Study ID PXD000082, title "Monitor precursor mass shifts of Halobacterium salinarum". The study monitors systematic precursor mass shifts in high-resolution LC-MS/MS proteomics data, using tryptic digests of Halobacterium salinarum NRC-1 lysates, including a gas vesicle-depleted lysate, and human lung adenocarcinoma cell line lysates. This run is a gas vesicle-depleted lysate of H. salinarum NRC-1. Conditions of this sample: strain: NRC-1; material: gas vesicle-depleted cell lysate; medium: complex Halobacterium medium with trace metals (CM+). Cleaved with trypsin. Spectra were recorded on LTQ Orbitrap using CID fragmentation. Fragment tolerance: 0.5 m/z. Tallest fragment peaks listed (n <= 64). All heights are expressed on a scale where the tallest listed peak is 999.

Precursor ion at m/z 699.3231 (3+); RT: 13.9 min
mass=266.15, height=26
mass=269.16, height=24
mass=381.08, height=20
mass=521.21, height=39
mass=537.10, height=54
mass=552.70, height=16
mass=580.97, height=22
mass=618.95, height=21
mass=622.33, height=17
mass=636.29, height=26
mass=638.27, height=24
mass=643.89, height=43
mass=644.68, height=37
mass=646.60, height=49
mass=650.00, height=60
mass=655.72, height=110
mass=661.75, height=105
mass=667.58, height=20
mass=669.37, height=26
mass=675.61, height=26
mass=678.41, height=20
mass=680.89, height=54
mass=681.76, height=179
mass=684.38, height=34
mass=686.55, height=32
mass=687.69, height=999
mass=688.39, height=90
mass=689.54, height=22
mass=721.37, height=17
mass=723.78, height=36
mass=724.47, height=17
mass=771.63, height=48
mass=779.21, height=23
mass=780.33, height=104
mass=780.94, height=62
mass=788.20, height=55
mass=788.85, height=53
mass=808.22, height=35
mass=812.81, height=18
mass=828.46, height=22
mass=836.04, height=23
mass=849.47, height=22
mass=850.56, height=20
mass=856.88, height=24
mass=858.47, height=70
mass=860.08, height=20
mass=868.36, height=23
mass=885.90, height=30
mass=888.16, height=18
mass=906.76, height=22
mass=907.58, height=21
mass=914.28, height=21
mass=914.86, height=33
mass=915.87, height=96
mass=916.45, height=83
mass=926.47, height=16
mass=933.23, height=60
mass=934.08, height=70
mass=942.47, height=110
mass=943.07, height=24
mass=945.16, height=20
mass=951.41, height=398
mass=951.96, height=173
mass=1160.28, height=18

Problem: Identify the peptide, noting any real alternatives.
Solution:
1) GHADGVIASGAGTGHATDHDHL 99%

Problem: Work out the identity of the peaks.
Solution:
| m/z | ion |
|---|---|
| 521.21 | y(4) |
| 688.39 | y(14)²⁺ |
| 723.78 | y(15)²⁺ |
| 858.47 | y(18)²⁺ |
| 915.87 | y(19)²⁺ |
| 951.41 | y(20)²⁺ |
| 266.15 | b(3) |
| 381.08 | b(4) |
| 537.10 | b(6) |
| 856.88 | b(19)²⁺ |
| 914.28 | b(20)²⁺ |
| 655.72 | b(21)³⁺ |
| 942.47 | y(20)-H2O²⁺ |
| 780.33 | y(16)²⁺ or a(9) |